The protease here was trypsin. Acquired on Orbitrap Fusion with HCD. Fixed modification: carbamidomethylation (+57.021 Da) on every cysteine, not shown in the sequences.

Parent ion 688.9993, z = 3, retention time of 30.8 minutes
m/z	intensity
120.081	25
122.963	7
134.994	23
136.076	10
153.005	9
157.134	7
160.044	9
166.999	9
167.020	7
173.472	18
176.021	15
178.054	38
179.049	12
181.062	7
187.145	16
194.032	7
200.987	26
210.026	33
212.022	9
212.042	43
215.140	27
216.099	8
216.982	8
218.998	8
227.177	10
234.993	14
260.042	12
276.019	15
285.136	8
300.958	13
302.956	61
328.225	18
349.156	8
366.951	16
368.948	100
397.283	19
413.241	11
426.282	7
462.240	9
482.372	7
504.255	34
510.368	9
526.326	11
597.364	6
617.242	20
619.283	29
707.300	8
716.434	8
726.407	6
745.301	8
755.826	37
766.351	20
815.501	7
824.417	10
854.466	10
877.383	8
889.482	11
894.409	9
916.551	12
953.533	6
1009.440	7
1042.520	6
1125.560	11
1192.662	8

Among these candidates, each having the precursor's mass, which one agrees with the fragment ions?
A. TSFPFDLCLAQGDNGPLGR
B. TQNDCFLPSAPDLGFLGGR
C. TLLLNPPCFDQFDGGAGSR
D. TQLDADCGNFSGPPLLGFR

C fits best.

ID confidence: 99%
Assigned peaks: 755.826 = y14^2, 504.255 = y6, 619.283 = y7, 215.140 = b2, 120.081 = immonium F, 617.242 = int PPCFD, 766.351 = y8, 328.225 = b3, 187.145 = a2, 894.409 = y9, 745.301 = int PPCFDQ, 707.300 = y13^2, 877.383 = y9-NH3, 216.099 = int AGS, 1009.440 = y10
Another precursor seems to contribute: AIFETVETIVVR (2+, m/z 688.89): 716.434 = y6, 815.501 = y7, 916.551 = y8, 1192.662 = y10